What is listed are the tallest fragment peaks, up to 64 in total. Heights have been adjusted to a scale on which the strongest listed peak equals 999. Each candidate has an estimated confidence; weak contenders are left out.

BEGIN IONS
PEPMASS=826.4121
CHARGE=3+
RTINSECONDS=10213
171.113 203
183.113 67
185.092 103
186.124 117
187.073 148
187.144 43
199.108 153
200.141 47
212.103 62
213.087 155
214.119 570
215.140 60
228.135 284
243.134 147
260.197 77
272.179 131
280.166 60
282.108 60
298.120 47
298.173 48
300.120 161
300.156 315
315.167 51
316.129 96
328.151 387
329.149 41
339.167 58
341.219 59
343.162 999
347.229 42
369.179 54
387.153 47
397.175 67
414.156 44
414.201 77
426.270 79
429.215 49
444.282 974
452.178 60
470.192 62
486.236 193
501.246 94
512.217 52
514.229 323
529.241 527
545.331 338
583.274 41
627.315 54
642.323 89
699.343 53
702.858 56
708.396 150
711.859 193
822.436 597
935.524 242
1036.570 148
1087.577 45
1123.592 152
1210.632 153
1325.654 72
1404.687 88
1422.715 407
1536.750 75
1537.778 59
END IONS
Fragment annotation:
260.197 y2 +LK
347.229 y3 +S
444.282 y4 +P
545.331 y5 +T
708.396 y6 +Y
822.436 y7 +N
935.524 y8 +I
1036.570 y9 +T
1123.592 y10 +S
1210.632 y11 +S
1325.654 y12 +D
1422.715 y13 +P
711.859 y13^2
1536.750 y14 +N
214.119 b2 +(+43.01)-GL
343.162 b3 +E
529.241 b4 +W
642.323 b5 +I
699.343 b6 +G
426.270 y4-H2O
702.858 y13-H2O^2
186.124 a2
315.167 a3
501.246 a4
171.113 int. IG
185.092 int. PS
187.073 int. GE
187.144 int. TI-CO
199.108 int. TP
200.141 int. IN-CO
212.103 int. NP
213.087 int. PD
215.140 int. TI
228.135 int. IN
243.134 int. LE
282.108 int. PDS-H2O
298.120 int. EW-H2O
300.120 int. PDS
300.156 int. IGE
316.129 int. EW
387.153 int. PDSS
414.201 int. GEIN
429.215 int. LEW
486.236 int. EWIG
Putative peptide: (+43.01)-GLEWIGEINPDSSTINYTPSLK - probable, 90%
Elemental formula: C110H169N27O38 | Monoisotopic mass: 2476.2122 Da | Intensity explained: 83% | Bonds covered: 18 of 21 | Residues whose order the peaks leave open: G1-L2, E7-I8, L21-K22

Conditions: Digestion protease: trypsin. For these measurements the instrument was Q Exactive HF and fragmentation was done by HCD.